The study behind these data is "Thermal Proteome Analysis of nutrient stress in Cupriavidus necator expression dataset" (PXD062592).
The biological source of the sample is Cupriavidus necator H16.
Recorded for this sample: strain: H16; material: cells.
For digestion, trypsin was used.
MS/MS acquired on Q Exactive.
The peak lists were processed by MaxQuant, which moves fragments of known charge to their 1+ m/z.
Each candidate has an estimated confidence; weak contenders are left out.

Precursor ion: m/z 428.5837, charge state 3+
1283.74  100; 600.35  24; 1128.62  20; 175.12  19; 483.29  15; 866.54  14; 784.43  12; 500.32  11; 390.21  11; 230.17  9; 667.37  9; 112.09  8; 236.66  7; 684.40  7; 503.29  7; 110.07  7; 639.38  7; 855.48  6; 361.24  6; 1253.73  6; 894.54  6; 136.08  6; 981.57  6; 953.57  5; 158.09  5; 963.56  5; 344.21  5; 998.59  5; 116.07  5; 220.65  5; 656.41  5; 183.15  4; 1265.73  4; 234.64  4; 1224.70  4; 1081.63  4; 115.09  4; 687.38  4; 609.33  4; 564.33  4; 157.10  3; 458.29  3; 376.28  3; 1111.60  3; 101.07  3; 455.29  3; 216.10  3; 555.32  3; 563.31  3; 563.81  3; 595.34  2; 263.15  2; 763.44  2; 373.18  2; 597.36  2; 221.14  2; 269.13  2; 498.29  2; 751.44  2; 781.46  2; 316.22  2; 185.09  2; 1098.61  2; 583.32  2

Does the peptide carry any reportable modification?
Yes, record a TMT 6/10/11-plex tag on the N-terminus.

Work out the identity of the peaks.
- 101.07: immonium Q
- 112.09: immonium R-NH3
- 158.09: y1-NH3+
- 175.12: y1+
- 230.17: whole tag
- 316.22: a1+
- 344.21: b1+
- 373.18: y3-NH3+
- 390.21: y3+
- 483.29: b2-NH3+
- 500.32: b2+
- 503.29: y4+
- 555.32: b8++
- 583.32: y5-NH3+
- 600.35: y5+
- 656.41: a4+
- 667.37: b4-NH3+
- 684.40: b4+
- 687.38: y6+
- 763.44: b5-H2O+
- 781.46: b5+
- 784.43: y7+
- 866.54: a6+
- 894.54: b6+
- 953.57: a7+
- 963.56: b7-H2O+
- 981.57: b7+
- 1283.74: p+

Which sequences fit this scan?
(+229.16)-NRPSPISQR, near certain

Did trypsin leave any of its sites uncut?
Count: 0.

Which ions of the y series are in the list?
y1, y3, y4, y5, y6 and y7.

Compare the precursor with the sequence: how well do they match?
From the calculated m/z, 428.5842, an error of -1.2 ppm follows.

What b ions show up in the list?
b1, b2, b4, b5, b6, b7 and b8.